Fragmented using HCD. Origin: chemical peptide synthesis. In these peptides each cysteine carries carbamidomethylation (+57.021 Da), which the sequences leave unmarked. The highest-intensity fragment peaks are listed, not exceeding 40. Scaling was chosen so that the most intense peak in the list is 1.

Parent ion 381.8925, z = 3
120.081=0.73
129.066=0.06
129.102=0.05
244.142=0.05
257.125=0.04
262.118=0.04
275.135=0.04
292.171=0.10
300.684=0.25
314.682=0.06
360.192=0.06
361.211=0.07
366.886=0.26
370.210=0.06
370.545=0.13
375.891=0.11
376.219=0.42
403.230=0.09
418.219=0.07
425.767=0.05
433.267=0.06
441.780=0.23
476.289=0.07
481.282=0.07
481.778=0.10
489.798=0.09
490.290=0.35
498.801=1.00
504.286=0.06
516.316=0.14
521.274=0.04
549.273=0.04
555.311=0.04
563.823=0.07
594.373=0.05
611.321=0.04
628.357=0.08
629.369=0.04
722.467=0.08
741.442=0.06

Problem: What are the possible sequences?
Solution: FNRPLLKQQ (prob. 99%)

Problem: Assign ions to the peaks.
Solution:
120.081  immonium F
129.066  y1-18
257.125  y2-18
262.118  b2
275.135  y2
314.682  b5(2+)
375.891  precursor-18(3+)
376.219  precursor-17(3+)
403.230  y3
418.219  b3
433.267  y7-17(2+)
441.780  y7(2+)
498.801  y8(2+)
516.316  y4
628.357  b5
741.442  b6